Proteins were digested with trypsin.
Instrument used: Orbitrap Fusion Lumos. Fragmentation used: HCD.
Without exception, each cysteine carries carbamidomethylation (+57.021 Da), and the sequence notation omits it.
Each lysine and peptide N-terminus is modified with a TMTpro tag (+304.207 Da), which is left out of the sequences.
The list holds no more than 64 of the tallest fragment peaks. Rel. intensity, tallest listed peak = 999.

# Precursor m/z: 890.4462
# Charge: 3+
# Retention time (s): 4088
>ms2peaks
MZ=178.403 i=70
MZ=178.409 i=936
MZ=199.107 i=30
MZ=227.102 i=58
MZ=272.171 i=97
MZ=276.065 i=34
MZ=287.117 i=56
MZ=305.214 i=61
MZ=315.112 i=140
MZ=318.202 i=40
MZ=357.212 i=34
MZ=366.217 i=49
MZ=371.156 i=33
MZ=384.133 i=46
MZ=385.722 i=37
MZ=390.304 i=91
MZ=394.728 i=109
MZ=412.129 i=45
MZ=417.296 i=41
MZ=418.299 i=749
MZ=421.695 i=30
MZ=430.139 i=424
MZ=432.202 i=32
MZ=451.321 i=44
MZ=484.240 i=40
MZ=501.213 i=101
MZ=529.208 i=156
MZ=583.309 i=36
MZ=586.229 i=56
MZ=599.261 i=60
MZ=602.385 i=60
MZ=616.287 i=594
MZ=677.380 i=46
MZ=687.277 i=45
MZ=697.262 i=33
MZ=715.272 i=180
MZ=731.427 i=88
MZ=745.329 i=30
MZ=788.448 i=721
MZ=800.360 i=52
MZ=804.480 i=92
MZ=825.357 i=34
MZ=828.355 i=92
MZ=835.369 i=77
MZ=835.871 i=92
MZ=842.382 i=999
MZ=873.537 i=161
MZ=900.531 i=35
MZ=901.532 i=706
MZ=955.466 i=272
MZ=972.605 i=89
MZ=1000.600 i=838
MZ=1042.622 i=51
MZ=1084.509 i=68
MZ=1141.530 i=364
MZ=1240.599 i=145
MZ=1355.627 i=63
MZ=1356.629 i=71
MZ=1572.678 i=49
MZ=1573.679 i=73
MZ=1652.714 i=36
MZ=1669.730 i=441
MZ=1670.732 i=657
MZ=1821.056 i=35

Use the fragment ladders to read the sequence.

Taking the precursor at m/z 890.4462 with its charge of 3+, we get a neutral mass of 2668.317 Da.

y series, C-terminal end first, starting from the mass of water plus a proton (19.018):
y2 272.171: +253.153 = a gap that could be P + R
y3 432.202: +160.031 = C(+57.02)
y5 616.287: +184.085 = a gap that could be P + S
y6 745.329: +129.042 = E
y7 842.382: +97.053 = P
y8 955.466: +113.084 = L/I
y9 1084.509: +129.043 = E
y10 1141.530: +57.021 = G
y11 1240.599: +99.069 = V
y12 1355.627: +115.028 = D
y14 1572.678: +217.051 = a gap that could be C(+57.02) + G
y15 1669.730: +97.052 = P
Taking the last y ion from MH+ leaves 999.59 = a gap that this step does not resolve

b ions read from the N-terminal end; the starting point is a proton (1.007):
b1 418.299: +417.292 = L/I with the terminal +304.21
b3 602.385: +184.086 = a gap that could be P + S
b4 731.427: +129.042 = E
b5 788.448: +57.021 = G
b6 901.532: +113.084 = L/I
b7 1000.600: +99.068 = V

The steps fix L[gap 184.086]EGLVP[gap 217.051]DVGELPE[gap 184.085]C[gap 253.153], where a mass stands for residues that they leave open. Read L as L or I.

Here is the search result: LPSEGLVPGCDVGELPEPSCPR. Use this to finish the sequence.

PS accounts for the 184.086 gap (calc. 184.085).
GC[Carbamidomethyl] accounts for the 217.051 gap (calc. 217.052).
PS accounts for the 184.085 gap (calc. 184.085).
PR accounts for the 253.153 gap (calc. 253.154).
The peptide's calculated mass is 2668.316 Da.

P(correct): 0.99
Assigned peaks:
internal-PE-CO 199.107
internal-PE 227.102
y2+ 272.171
internal-CD 276.065
tag ion 305.214
internal-PGC 315.112
internal-PSEG 371.156
a1+ 390.304
b1+ 418.299
y7++ 421.695
internal-PGCD 430.139
y3+ 432.202
internal-PSEGL 484.240
internal-PGCDV 529.208
internal-PSEGLV 583.309
internal-PGCDVG 586.229
y5-NH3+ 599.261
b3+ 602.385
y5+ 616.287
b4+ 731.427
y6+ 745.329
b5+ 788.448
y7-NH3+ 825.357
y15++ 835.369
y15++ isotope 835.871
y7+ 842.382
a6+ 873.537
b6+ 901.532
y8+ 955.466
a7+ 972.605
b7+ 1000.600
y9+ 1084.509
y10+ 1141.530
y11+ 1240.599
y12+ 1355.627
y12+ isotope 1356.629
y14+ 1572.678
y14+ isotope 1573.679
y15-NH3+ 1652.714
y15+ 1669.730
y15+ isotope 1670.732